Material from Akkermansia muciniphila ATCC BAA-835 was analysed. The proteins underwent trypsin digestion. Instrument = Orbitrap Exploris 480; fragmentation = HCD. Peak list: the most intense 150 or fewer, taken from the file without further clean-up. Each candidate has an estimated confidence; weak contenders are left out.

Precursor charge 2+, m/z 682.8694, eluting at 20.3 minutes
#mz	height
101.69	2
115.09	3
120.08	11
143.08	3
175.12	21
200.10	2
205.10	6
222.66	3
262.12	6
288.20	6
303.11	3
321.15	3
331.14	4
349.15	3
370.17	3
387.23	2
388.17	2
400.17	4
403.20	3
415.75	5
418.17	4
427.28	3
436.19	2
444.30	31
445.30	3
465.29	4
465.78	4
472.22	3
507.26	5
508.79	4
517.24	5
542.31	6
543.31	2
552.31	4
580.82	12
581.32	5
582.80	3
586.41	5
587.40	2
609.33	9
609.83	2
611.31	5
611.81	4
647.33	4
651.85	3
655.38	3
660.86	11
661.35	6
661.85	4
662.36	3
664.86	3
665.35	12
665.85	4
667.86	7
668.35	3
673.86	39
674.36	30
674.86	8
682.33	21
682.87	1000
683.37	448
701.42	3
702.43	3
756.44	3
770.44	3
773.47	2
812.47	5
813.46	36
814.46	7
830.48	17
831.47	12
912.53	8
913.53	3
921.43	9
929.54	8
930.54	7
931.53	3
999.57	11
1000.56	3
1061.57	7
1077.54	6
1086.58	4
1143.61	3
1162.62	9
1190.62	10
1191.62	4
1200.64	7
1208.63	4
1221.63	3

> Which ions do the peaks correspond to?
m/z 175.12: y1 +R
m/z 288.20: y2 +I
m/z 444.30: y3 +R
m/z 773.47: y6 +TID
m/z 387.23: y6(2+)
m/z 830.48: y7 +G
m/z 415.75: y7(2+)
m/z 929.54: y8 +V
m/z 465.29: y8(2+)
m/z 508.79: y9(2+) +S
m/z 552.31: y10(2+) +S
m/z 580.82: y11(2+) +G
m/z 609.33: y12(2+) +G
m/z 205.10: b2 +FG
m/z 262.12: b3 +G
m/z 349.15: b4 +S
m/z 436.19: b5 +S
m/z 921.43: b10
m/z 1077.54: b11 +R
m/z 1190.62: b12 +I
m/z 427.28: y3-NH3
m/z 542.31: y4-NH3
m/z 655.38: y5-NH3
m/z 756.44: y6-NH3
m/z 812.47: y7-H2O
m/z 813.46: y7-NH3
m/z 912.53: y8-NH3
m/z 999.57: y9-NH3
m/z 1086.58: y10-NH3
m/z 1143.61: y11-NH3
m/z 1200.64: y12-NH3
m/z 331.14: b4-H2O
m/z 418.17: b5-H2O
m/z 517.24: b6-H2O
m/z 1162.62: a12
m/z 673.86: parent-H2O(2+)
m/z 682.87: parent(2+)
m/z 120.08: imm. F
m/z 445.30: y3 iso1
m/z 543.31: y4-NH3 iso1
m/z 581.32: y11(2+) iso1
m/z 674.36: parent-H2O(2+) iso1
m/z 683.37: parent(2+) iso1
m/z 814.46: y7-NH3 iso1
m/z 831.47: y7 iso1
m/z 913.53: y8-NH3 iso1
m/z 930.54: y8 iso1
m/z 1191.62: b12 iso1

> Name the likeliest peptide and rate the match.
FGGSSVGTIDRIR, probability 99%